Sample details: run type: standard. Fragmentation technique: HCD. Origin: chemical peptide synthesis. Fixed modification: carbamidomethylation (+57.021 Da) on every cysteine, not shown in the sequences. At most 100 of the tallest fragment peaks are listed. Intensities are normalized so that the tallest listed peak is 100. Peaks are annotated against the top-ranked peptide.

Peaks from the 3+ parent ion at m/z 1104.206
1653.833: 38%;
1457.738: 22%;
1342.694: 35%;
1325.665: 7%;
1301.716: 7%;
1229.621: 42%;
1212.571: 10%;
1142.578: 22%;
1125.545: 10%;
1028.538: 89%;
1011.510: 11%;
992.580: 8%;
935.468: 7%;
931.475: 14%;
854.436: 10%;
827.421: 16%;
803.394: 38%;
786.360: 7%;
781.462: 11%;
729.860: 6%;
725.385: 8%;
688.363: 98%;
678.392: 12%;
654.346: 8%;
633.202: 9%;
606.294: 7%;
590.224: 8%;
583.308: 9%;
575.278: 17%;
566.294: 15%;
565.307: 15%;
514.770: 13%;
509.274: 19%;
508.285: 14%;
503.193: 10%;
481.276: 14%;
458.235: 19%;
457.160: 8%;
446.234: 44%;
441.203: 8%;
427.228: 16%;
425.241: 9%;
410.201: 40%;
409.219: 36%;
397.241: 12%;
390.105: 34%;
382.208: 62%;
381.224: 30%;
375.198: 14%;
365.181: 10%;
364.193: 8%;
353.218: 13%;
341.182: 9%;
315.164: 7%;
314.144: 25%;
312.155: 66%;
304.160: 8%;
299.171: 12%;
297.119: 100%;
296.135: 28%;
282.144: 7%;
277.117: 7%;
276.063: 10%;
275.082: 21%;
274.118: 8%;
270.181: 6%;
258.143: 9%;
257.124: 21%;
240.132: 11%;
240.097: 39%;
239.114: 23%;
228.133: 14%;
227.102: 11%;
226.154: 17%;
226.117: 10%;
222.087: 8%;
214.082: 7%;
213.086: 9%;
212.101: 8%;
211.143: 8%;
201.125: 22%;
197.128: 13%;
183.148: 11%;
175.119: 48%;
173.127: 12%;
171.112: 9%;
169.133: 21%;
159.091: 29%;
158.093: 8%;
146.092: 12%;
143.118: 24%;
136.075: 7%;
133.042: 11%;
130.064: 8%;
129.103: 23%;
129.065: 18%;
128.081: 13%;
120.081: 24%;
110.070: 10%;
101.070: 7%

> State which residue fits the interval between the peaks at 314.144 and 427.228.
The peaks are 113.084 apart, matching leucine or isoleucine (L/I) with residue mass 113.084.

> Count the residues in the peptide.
Its length is 30 residues.

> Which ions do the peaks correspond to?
{"y1": 175.119, "y2": 304.160, "y3": 375.198, "y4": 446.234, "y5": 575.278, "y6": 688.363, "y7": 803.394, "y8": 931.475, "y9": 1028.538, "y9^2+": 514.770, "y10": 1142.578, "y11": 1229.621, "y12": 1342.694, "y13": 1457.738, "y15": 1653.833, "y15^2+": 827.421, "b2": 257.124, "b3": 314.144, "b4": 427.228, "y1-NH3": 158.093, "y7-NH3": 786.360, "y9-NH3": 1011.510, "y10-NH3": 1125.545, "y11-NH3": 1212.571, "y11-H2O^2+": 606.294, "y12-NH3": 1325.665, "b2-H2O": 239.114, "b2-NH3": 240.097, "b3-H2O": 296.135, "b3-NH3": 297.119, "b4-H2O": 409.219, "b4-NH3": 410.201, "b5-H2O": 508.285, "b5-NH3": 509.274, "b6-H2O": 565.307, "b6-NH3": 566.294, "b7-H2O": 678.392, "a1": 101.070, "int GL-CO": 143.118, "int PV-CO": 169.133, "int GL": 171.112, "int IS-CO": 173.127, "int PV": 197.128, "int IS": 201.125, "int NP": 212.101, "int PK": 226.154, "int EP": 227.102, "int LN": 228.133, "int GIS-H2O": 240.132, "int GIS": 258.143, "int GLV": 270.181, "int NC": 275.082, "int CD": 276.063, "int QGL": 299.171, "int PVD": 312.155, "int SLN": 315.164, "int PKD": 341.182, "int NCD": 390.105, "int PVDI": 425.241, "int LNCD": 503.193, "int PKDLE": 583.308, "int PKDLEA": 654.346, "imm. C(cam)": 133.042, "imm. W": 159.091}

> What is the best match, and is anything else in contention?
QQGLVGISLNCDWGEPVDISNPKDLEAAER
Assignment confidence: 0.99
Other possibilities: none found

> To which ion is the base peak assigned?
The signal at m/z 297.119 is annotated b3-NH3: the first 3 residues (QQG), charge 1+ after loss of ammonia.

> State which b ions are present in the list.
b2, b3 and b4.

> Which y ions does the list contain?
y1, y2, y3, y4, y5, y6, y7, y8, y9, y10, y11, y12, y13 and y15.